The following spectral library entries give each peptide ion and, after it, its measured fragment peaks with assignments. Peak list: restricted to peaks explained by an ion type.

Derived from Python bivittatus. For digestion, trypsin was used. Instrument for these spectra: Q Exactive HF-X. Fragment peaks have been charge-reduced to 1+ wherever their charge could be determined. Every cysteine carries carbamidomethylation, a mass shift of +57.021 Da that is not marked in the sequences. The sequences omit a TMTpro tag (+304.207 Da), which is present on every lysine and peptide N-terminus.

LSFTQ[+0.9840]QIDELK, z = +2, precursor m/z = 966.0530
peak 120.081 17 Imm-F
peak 245.077 11 int DE
peak 258.108 14 int Q[+0.9840]Q
peak 305.214 233 tag ion
peak 359.156 14 int TQ[+0.9840]Q
peak 390.303 150 a1+
peak 418.298 401 b1+
peak 451.320 431 y1+
peak 471.242 12 int IDEL
peak 477.334 20 a2+
peak 487.320 24 b2-H2O+
peak 505.330 199 b2+
peak 564.404 201 y2+
peak 624.404 69 a3+
peak 634.389 51 b3-H2O+
peak 652.398 114 b3+
peak 675.435 51 y3-H2O+
peak 693.447 272 y3+
peak 725.453 15 a4+
peak 735.436 20 b4-H2O+
peak 753.448 128 b4+
peak 808.473 217 y4+
peak 854.493 39 a5+
peak 864.483 55 b5-H2O+
peak 882.488 182 b5+
peak 921.558 132 y5+
peak 982.551 51 a6+
peak 1010.547 279 b6+
peak 1031.607 12 y6-H2O+
peak 1032.593 33 y6-NH3+
peak 1049.615 84 y6+
peak 1095.638 17 a7+
peak 1123.633 149 b7+
peak 1160.642 20 y7-H2O+
peak 1178.657 57 y7+
peak 1220.641 26 b8-H2O+
peak 1238.658 257 b8+
peak 1279.708 91 y8+
peak 1339.704 29 a9+
peak 1349.687 11 b9-H2O+
peak 1367.702 190 b9+
peak 1426.773 43 y9+
peak 1452.788 17 a10+
peak 1462.772 14 b10-H2O+
peak 1480.783 116 b10+
peak 1495.787 10 y10-H2O+
peak 1513.808 135 y10+
peak 1931.097 999 precursor+
Posterior probability: 0.99

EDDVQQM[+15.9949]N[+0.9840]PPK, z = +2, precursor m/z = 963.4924
peak 305.214 33 tag ion
peak 406.262 22 a1+
peak 434.257 218 b1+
peak 451.320 234 y1+
peak 548.373 148 y2+
peak 549.285 77 b2+
peak 627.416 30 y3-H2O+
peak 645.426 999 y3+
peak 664.311 187 b3+
peak 735.386 16 a4+
peak 760.452 24 y4+
peak 763.380 113 b4+
peak 863.443 20 a5+
peak 891.439 112 b5+
peak 954.988 10 precursor-NH3++
peak 971.550 10 y6-CH4SO+
peak 1019.495 83 b6+
peak 1102.534 27 b7-CH4SO+
peak 1166.533 17 b7+
peak 1217.562 364 b8-CH4SO+
peak 1263.544 15 b8-H2O+
peak 1281.560 225 b8+
Posterior probability: 0.99

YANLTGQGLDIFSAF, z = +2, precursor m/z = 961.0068
peak 120.081 227 Imm-F
peak 136.076 55 Imm-Y
peak 159.077 85 int TG
peak 166.086 117 y1+
peak 171.113 29 int GL
peak 186.087 78 int AN
peak 201.123 86 int LD-CO
peak 207.112 29 int FS-CO
peak 217.097 111 int FS-H2O
peak 229.118 74 int LD
peak 235.108 67 int FS
peak 237.123 111 y2+
peak 243.109 60 int GQG
peak 305.215 42 tag ion
peak 306.146 28 y3-H2O+
peak 344.157 32 int TGQG
peak 348.193 28 int IFS
peak 414.198 101 int QGLD
peak 440.283 34 a1+
peak 468.279 222 b1+
peak 471.220 116 y4+
peak 539.315 150 b2+
peak 653.358 430 b3+
peak 738.447 96 a4+
peak 766.443 742 b4+
peak 849.478 115 b5-H2O+
peak 867.490 941 b5+
peak 924.509 356 b6+
peak 1024.577 36 a7+
peak 1052.571 293 b7+
peak 1091.582 78 b8-H2O+
peak 1109.590 999 b8+
peak 1222.674 72 b9+
peak 1319.691 247 b10-H2O+
peak 1337.702 529 b10+
Posterior probability: 0.99

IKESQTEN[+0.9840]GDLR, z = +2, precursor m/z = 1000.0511
peak 175.119 48 y1+
peak 271.177 10 y2-NH3+
peak 288.203 357 y2+
peak 305.214 16 tag ion
peak 390.304 13 a1+
peak 418.299 30 b1+
peak 460.251 108 y4+
peak 575.278 20 y5+
peak 850.601 20 b2+
peak 979.643 25 b3+
peak 991.046 27 precursor-H2O++
peak 1020.459 35 y9+
peak 1149.502 15 y10+
peak 1194.732 10 b5+
peak 1424.825 14 b7+
peak 1539.852 85 b8+
peak 1581.803 36 y11+
peak 1693.886 30 b10-H2O+
peak 1711.900 135 b10+
peak 1999.094 999 precursor+
Posterior probability: 0.99